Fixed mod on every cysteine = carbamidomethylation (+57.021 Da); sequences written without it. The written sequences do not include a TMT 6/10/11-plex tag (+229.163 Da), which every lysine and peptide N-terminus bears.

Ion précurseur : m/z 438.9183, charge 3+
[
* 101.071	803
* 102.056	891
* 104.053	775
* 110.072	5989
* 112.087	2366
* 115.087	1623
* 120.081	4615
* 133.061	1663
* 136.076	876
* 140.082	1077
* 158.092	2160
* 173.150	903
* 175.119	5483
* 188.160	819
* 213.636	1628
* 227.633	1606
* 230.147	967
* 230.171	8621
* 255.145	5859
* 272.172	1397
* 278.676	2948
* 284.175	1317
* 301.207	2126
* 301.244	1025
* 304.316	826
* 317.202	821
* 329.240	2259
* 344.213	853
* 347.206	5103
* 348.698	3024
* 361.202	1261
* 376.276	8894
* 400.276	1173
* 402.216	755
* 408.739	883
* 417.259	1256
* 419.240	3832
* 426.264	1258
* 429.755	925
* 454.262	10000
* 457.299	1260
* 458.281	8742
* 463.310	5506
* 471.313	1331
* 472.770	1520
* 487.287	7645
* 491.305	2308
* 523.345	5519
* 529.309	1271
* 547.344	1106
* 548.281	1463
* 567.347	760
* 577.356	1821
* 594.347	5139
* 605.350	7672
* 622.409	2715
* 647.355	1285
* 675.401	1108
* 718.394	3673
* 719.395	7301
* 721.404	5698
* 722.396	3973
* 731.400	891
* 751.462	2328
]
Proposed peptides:
- AWPHMSK	near certain
Calculated monoisotopic mass: 1313.7320 Da | Matched intensity: 29% | Protein: Triokinase/FMN cyclase (Tkfc, Q4KLZ6) | Location: 335-341 | Measured neutral mass: 1313.733 Da
Fragment ions:
376.28 → y1
463.31 → y2
594.35 → y3
731.40 → y4
301.21 → b1
487.29 → b2
721.40 → b4
361.20 → b4++
104.05 → imm. M
110.07 → imm. H
230.17 → tag ion

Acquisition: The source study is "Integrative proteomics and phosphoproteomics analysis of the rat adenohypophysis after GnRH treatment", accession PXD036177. In terms of species, the sample is from Rattus norvegicus. Recorded for this sample: material: adenohypophysis; multiplexed conditions: negative control and GnRH (gonadorelin) treated. The proteins were cleaved with trypsin. How were the spectra acquired? On Q Exactive HF, using HCD.